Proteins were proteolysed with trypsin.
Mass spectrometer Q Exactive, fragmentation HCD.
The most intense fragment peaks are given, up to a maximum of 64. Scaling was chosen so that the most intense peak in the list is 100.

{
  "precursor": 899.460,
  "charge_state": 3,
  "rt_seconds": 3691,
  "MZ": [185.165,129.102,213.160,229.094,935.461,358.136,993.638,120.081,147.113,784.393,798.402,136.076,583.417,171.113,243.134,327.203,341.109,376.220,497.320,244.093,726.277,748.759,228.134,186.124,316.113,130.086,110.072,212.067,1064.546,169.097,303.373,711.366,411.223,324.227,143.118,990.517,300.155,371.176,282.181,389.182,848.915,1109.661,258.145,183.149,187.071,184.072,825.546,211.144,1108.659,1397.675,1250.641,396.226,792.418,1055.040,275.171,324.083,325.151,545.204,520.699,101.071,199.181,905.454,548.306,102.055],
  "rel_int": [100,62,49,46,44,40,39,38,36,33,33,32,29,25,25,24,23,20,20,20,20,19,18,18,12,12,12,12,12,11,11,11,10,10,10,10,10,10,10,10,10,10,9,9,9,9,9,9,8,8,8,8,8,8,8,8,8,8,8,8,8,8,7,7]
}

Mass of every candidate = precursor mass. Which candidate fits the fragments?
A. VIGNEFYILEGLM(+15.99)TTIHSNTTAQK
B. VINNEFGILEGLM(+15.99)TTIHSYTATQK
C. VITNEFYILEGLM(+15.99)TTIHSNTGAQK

The answer is VINNEFGILEGLM(+15.99)TTIHSYTATQK, option B.

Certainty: 99%
Labelled peaks:
101.071: imm Q
102.055: imm E
110.072: imm H
120.081: imm F
129.102: y1-H2O
130.086: y1-NH3
136.076: imm Y
143.118: int(GI-CO)
147.113: y1
171.113: int(GI)
185.165: a2
187.071: int(EG)
213.160: b2
228.134: int(IN)
229.094: int(NN)
243.134: int(LE)
244.093: int(NE)
258.145: y2-NH3
275.171: y2
300.155: int(LEG)
327.203: b3
358.136: int(NNE)
376.220: y3
548.306: y5
711.366: y6
784.393: y14^2
798.402: y7
848.915: y15^2
905.454: y16^2
935.461: y8
990.517: y18^2
1055.040: y19-H2O^2
1250.641: y11
1397.675: y12